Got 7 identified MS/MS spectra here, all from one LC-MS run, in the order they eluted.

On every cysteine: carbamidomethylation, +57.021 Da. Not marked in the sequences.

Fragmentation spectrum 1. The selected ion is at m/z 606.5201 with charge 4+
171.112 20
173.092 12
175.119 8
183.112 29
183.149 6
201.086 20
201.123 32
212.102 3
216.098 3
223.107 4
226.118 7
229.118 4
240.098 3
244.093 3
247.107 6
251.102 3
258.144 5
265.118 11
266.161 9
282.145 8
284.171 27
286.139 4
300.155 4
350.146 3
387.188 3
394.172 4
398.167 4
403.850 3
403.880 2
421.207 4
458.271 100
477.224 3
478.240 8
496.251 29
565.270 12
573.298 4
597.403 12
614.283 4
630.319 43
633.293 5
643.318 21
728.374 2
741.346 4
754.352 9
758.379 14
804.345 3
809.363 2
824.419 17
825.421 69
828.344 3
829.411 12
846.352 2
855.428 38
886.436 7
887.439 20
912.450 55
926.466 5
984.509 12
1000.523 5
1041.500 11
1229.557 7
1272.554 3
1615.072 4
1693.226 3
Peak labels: {"284.171": "y2 +HK", "496.251": "y4 +PD", "643.318": "y5 +F", "1272.554": "y10", "229.118": "b2 +EV", "300.155": "b3 +A", "266.161": "y2-H2O", "478.240": "y4-H2O", "754.352": "y6-NH3", "282.145": "b3-H2O", "201.123": "a2"}
Candidates, best first:
1) EVAEYSQDTKDEEQQFPDHK | 90%
Source protein: Putative lung seven transmembrane receptor (A0A3Q0KSQ0)

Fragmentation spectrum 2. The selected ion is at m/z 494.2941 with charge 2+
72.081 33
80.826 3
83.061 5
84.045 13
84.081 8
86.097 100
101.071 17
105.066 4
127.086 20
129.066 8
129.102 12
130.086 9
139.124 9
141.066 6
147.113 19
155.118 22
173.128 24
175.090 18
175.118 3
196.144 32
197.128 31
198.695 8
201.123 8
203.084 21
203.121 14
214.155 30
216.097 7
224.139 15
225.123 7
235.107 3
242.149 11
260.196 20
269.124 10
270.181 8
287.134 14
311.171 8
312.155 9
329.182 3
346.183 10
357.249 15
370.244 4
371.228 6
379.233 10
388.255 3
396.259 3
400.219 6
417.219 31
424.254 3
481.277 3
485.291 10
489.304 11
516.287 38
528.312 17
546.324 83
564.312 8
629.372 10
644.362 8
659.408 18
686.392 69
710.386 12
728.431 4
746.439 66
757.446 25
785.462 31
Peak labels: {"147.113": "y1 +K", "260.196": "y2 +L", "388.255": "y3 +Q", "489.304": "y4 +T", "546.324": "y5 +G", "659.408": "y6 +I", "746.439": "y7 +S", "242.149": "b2 +QL", "329.182": "b3 +S", "129.102": "y1-H2O", "130.086": "y1-NH3", "370.244": "y3-H2O", "371.228": "y3-NH3", "528.312": "y5-H2O", "728.431": "y7-H2O", "224.139": "b2-H2O", "225.123": "b2-NH3", "311.171": "b3-H2O", "312.155": "b3-NH3", "424.254": "b4-H2O", "481.277": "b5-H2O", "710.386": "b7-H2O", "101.071": "a1", "214.155": "a2", "485.291": "precursor-H2O 2+", "173.128": "int. LS-CO", "201.123": "int. LS", "269.124": "int. GTQ-H2O", "287.134": "int. GTQ", "400.219": "int. IGTQ", "84.045": "immonium Q-NH3", "84.081": "immonium K-NH3", "86.097": "immonium L/I"}
Candidates, best first:
1) QLSIGTQLK | 99%
Likely co-fragmented peptide: AMVGLVAGGGR/2 at m/z 494.28, with y1 175.118, b2 203.084, y4 346.183, y5 417.219, y6 516.287, y7 629.372, y8 686.392, y9 785.462

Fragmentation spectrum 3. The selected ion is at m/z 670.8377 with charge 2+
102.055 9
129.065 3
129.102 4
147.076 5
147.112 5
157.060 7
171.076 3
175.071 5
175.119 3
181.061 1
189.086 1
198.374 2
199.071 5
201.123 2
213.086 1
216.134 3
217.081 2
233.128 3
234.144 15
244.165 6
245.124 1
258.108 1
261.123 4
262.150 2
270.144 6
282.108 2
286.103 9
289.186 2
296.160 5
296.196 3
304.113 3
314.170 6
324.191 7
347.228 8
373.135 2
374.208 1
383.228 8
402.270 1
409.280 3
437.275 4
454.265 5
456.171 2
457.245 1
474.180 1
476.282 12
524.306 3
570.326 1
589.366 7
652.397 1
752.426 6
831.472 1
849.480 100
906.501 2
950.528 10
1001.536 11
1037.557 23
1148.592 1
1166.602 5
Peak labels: {"175.119": "y1 +R", "262.150": "y2 +S", "476.282": "y4 +TI", "589.366": "y5 +I", "752.426": "y6 +Y", "849.480": "y7 +P", "950.528": "y8 +T", "1037.557": "y9 +S", "1166.602": "y10 +E", "175.071": "b2 +SS", "304.113": "b3 +E", "245.124": "y2-NH3", "831.472": "y7-H2O", "1148.592": "y10-H2O", "157.060": "b2-H2O", "286.103": "b3-H2O", "373.135": "b4-H2O", "474.180": "b5-H2O", "147.076": "a2", "171.076": "int. ST-H2O", "189.086": "int. ST", "199.071": "int. SE-H2O", "201.123": "int. IS", "217.081": "int. SE", "233.128": "int. PY-CO", "261.123": "int. PY", "374.208": "int. PYI", "102.055": "immonium E"}
Candidates, best first:
1) SSESTPYITISR | 99%

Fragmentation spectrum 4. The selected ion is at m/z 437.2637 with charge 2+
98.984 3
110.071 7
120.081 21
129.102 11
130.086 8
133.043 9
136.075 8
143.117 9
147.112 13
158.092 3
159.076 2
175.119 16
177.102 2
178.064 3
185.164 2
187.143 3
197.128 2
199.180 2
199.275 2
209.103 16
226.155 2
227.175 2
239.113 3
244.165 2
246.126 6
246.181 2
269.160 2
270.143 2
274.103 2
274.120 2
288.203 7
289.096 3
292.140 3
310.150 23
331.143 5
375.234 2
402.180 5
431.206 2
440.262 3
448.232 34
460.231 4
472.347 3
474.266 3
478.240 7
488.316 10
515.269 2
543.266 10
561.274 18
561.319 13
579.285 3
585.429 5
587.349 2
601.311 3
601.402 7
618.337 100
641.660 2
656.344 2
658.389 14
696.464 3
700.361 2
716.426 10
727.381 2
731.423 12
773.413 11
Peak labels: {"147.112": "y1 +K", "246.181": "y2 +V", "472.347": "y4 +LL", "585.429": "y5 +L", "289.096": "b2 +CQ", "402.180": "b3 +L", "515.269": "b4 +L", "129.102": "y1-H2O", "130.086": "y1-NH3", "696.464": "y6-NH3", "133.043": "a1"}
Candidates, best first:
1) CQLLLVK | 90%
Likely co-fragmented peptide: AHTPATLGLCLR/3 at m/z 437.24, with y1 175.119, b2 209.103, y2 288.203, b3 310.150, y3 448.232, b5 478.240, y4 561.319, b6 579.285, y5 618.337, y6 731.423

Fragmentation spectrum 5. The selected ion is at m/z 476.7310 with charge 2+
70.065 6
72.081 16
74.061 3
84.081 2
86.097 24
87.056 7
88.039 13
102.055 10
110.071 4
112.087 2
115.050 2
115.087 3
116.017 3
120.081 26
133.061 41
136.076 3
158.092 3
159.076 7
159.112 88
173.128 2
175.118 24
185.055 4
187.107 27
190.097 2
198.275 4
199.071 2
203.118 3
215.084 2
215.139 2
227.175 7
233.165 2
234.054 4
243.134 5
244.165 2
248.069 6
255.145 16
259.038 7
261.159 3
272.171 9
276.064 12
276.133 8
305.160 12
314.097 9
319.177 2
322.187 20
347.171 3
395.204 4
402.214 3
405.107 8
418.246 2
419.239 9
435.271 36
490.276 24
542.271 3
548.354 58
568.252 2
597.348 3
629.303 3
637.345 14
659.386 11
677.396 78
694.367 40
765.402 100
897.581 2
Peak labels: {"175.118": "y1 +R", "322.187": "y2 +F", "435.271": "y3 +I", "548.354": "y4 +L", "677.396": "y5 +E", "276.064": "b2 +DC", "405.107": "b3 +E", "158.092": "y1-NH3", "305.160": "y2-NH3", "418.246": "y3-NH3", "659.386": "y5-H2O", "88.039": "a1", "248.069": "a2", "86.097": "immonium L/I", "102.055": "immonium E", "112.087": "immonium R-NH3", "120.081": "immonium F"}
Candidates, best first:
1) DCELIFR | 99%
Likely co-fragmented peptide: SVAGFAFPR/2 at m/z 476.26, with b2 187.107, y2 272.171, y3 419.239, y4 490.276, y5 637.345, y6 694.367, y7 765.402

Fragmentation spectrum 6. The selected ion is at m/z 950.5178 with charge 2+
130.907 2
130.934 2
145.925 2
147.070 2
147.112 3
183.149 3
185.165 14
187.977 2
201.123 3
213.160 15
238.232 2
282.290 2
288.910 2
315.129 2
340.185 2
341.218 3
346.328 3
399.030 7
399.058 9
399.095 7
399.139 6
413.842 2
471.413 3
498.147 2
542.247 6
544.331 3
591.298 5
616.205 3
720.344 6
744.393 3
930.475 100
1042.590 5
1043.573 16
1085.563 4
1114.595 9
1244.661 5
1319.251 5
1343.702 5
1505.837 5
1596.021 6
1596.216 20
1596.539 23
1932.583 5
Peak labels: {"147.112": "y1 +K", "591.298": "y5", "720.344": "y6 +E", "930.475": "y8 +PI", "1114.595": "y10 +AI", "1343.702": "y12 +TQ", "213.160": "b2 +VL", "185.165": "a2", "201.123": "int. IS", "340.185": "int. PIE", "542.247": "int. PIESD"}
Candidates, best first:
1) VLISSGTQAIPIESDLEK | 99%
Source protein: RRM domain-containing protein (A0A5K4F3L3)

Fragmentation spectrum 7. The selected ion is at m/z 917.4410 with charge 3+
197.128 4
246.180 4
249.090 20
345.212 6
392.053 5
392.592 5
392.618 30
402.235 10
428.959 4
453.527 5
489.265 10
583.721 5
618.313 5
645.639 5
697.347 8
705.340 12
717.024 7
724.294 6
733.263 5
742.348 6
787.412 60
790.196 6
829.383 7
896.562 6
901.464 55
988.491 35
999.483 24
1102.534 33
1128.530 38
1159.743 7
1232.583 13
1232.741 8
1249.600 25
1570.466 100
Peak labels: {"345.212": "y3 +PTK", "402.235": "y4 +G", "489.265": "y5 +S", "618.313": "y6 +E", "705.340": "y7 +S", "901.464": "y9 +PV", "988.491": "y10 +S", "1102.534": "y11 +N", "1249.600": "y12 +F", "249.090": "b2 +M[Oxidation]T", "1232.583": "y12-NH3"}
Candidates, best first:
1) M[Oxidation]TLEQSVGPTVDNLFNSPVSESGPTK | 90%
Source protein: Putative arf gtpase-activating protein (A0A3Q0KTV1)
Likely co-fragmented peptide: AYHEQLSVAEITNACFEPANQMVK/3 at m/z 917.43, with y2 246.180, b6 742.348, y7 787.412, b7 829.383, b9 999.483, b10 1128.530

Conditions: Taxon: Schistosoma mansoni. Recorded for this sample: material: esophageal fragment of adult worm; time: adult, 45 days after mouse infection. Enzyme: trypsin. These spectra were measured on Q Exactive HF.